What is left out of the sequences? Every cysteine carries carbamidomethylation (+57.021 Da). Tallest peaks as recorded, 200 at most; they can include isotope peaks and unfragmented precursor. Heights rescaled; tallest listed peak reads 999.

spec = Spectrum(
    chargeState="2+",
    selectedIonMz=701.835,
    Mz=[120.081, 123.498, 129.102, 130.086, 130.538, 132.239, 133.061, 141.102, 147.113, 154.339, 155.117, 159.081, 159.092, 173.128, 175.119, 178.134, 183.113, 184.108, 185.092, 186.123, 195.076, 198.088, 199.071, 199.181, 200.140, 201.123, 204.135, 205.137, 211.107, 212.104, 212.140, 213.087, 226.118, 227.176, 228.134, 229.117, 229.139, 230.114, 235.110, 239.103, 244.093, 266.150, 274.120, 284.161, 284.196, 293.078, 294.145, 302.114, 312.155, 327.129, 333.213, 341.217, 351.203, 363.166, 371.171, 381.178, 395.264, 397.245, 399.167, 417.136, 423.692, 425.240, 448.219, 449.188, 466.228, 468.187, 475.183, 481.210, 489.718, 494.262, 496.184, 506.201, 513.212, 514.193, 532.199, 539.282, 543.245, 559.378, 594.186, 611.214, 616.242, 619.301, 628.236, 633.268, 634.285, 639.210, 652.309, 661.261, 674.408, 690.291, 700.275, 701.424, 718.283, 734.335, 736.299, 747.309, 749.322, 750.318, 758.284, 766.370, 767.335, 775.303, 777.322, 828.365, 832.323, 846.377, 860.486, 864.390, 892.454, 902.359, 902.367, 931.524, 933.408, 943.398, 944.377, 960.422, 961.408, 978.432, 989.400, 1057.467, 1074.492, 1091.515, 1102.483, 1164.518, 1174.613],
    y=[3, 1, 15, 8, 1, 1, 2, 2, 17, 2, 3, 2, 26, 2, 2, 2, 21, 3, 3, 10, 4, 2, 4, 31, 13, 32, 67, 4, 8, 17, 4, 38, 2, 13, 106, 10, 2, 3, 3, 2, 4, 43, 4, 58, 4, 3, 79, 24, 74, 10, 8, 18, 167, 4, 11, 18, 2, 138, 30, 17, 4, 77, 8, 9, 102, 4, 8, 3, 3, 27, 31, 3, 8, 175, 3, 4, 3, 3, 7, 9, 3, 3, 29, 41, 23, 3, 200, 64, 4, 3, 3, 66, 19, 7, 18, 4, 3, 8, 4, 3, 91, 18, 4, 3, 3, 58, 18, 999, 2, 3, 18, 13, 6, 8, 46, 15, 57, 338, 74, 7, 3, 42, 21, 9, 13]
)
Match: (-17.03)-QSIINPDWDFGK
Chance of being right: 99%
Modified residues: cyclisation to pyroglutamate on the N-terminus
Chemical formula: C65H91N15O20
Theoretical neutral mass: 1401.6565 Da
Observed mass: 1401.655 Da
Labelled peaks:
y1 147.113
y2 204.135
y3 351.203
y4 466.228
y5 652.309
y6 767.335
y7 864.390
y8 978.432
y8++ 489.718
y9 1091.515
b2 199.071
b3 312.155
b4 425.240
b5 539.282
y1-H2O 129.102
y1-NH3 130.086
y2-H2O 186.123
y4-H2O 448.219
y6-H2O 749.322
y7-H2O 846.377
y7-H2O++ 423.692
y8-H2O 960.422
y8-NH3 961.408
y8-NH3++ 481.210
y9-NH3 1074.492
b3-H2O 294.145
b7-NH3 734.335
a3 284.161
a4 397.245
internal-SI-CO 173.128
internal-SI-H2O 183.113
internal-NP-CO 184.108
internal-PD-CO 185.092
internal-II-CO 199.181
internal-IN-CO 200.140
internal-SI 201.123
internal-NP 212.104
internal-PD 213.087
internal-II 227.176
internal-IN 228.134
internal-DW-CO 274.120
internal-DW 302.114
internal-NPD 327.129
internal-IIN 341.217
internal-PDW 399.167
internal-WDFG 506.201
internal-NPDW 513.212
internal-PDWD 514.193
internal-PDWDF 661.261
internal-PDWDFG 718.283
imm F 120.081
imm W 159.092
y2 13C 205.137
internal-IN 13C 229.139

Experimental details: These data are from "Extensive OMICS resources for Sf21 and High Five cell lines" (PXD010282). Species listed for the study: Spodoptera frugiperda and Trichoplusia ni. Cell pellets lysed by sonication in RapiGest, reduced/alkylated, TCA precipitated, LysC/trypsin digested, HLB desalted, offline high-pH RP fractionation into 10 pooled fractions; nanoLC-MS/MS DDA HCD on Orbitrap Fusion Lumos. The sample: strain: High Five; material: cells; extract: tryptic peptides, high pH reversed-phase prefractionated; method: MaxQuant Andromeda peak list, HCD FTMS. The peptides come from proteins digested with trypsin. Peaks come from MaxQuant's processed lists, in which most multiply charged fragments are given as 1+.